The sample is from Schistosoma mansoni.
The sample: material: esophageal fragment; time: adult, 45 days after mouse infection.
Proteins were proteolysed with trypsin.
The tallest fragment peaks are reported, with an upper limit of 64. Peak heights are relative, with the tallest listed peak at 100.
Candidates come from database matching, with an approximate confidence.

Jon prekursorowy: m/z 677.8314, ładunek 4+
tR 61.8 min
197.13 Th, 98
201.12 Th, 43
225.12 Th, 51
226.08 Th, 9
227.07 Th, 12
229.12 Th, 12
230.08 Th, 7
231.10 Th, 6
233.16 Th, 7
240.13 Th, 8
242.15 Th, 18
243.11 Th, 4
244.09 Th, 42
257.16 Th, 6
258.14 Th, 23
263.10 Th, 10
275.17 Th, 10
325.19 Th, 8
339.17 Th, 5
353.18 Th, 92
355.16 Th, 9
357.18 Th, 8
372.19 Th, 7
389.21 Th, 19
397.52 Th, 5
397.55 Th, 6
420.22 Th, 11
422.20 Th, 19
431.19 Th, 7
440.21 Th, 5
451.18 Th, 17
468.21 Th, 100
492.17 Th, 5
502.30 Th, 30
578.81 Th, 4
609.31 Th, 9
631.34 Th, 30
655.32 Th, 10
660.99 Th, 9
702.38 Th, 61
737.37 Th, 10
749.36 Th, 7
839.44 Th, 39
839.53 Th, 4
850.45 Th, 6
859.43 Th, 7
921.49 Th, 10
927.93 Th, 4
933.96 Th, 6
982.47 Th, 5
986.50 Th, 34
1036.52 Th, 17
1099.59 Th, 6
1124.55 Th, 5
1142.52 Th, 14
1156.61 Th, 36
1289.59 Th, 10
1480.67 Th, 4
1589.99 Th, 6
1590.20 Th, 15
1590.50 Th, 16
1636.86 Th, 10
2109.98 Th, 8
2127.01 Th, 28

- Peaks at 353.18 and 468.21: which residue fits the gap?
  The interval measures 115.03 and matches aspartate (D), residue mass 115.03.

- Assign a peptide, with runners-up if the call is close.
  [-17.0265]-QLQDLFDNDKNTHGLFHAELNQK
How sure: 99%

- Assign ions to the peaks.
  b4: 468.21
a2: 197.13
b3: 353.18
y6: 702.38
b2: 225.12
int. DL-CO: 201.12
int. QD: 244.09
y7: 839.44
y10: 1156.61
y8: 986.50
y4: 502.30
y5: 631.34
y2-NH3: 258.14
y3: 389.21
int. LQ: 242.15
b4-NH3: 451.18
int. DL: 229.12
y7²⁺: 420.22
y2: 275.17
int. FD: 263.10
y14: 1636.86
y17³⁺: 660.99
a3: 325.19
int. LQD: 357.18
y3-NH3: 372.19
int. DN: 230.08
y2-H2O: 257.16
y9: 1099.59
a4: 440.21
int. FDND: 492.17
y17-NH3²⁺: 982.47
int. NQ: 243.11
y10²⁺: 578.81
Looks chimeric with: STMDALQSMMLK [z=2] - y5 609.31, y6 737.37, y7 850.45, y8 921.49, y9 1036.52